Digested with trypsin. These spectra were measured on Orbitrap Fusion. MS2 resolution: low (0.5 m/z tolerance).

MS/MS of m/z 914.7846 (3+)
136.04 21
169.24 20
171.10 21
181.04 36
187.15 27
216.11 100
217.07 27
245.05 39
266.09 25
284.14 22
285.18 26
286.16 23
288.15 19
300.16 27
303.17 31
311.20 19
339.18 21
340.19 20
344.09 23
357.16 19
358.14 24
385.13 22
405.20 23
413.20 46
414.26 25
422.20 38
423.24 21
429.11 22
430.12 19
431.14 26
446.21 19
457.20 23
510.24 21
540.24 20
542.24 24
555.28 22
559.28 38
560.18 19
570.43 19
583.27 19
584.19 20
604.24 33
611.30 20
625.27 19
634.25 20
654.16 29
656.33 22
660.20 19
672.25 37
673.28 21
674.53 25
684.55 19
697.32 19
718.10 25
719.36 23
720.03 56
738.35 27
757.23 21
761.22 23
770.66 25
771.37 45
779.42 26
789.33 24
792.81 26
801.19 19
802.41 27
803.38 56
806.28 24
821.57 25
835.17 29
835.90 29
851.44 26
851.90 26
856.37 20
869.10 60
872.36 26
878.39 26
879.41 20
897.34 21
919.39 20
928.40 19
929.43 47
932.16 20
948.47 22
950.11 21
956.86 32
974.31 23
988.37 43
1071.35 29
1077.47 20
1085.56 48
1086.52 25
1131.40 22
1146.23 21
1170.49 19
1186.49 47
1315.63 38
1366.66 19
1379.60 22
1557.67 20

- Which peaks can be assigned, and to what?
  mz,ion
422.20,y(3)
559.28,y(4)
672.25,y(5)
948.47,y(7)
1085.56,y(8)
872.36,y(14)++
928.40,y(15)++
216.11,b(2)
303.17,b(3)
431.14,b(4)
405.20,y(3)-NH3
542.24,y(4)-NH3
413.20,b(4)-H2O
771.37,y(19)+++ or b(7)-NH3
1186.49,y(9) or b(11)
673.28,y(5) iso1
1086.52,y(8) iso1

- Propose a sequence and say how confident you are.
  1. SQSQLDEVLGELEQTHFELHQFK: almost certain

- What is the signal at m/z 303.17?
  The peak at m/z 303.17 is the ion b(3), which here means the first 3 residues (SQS), charge 1+.

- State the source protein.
  Chromosome segregation ATPase-like protein (Tery_1496, Q115P1), residues 40 to 62.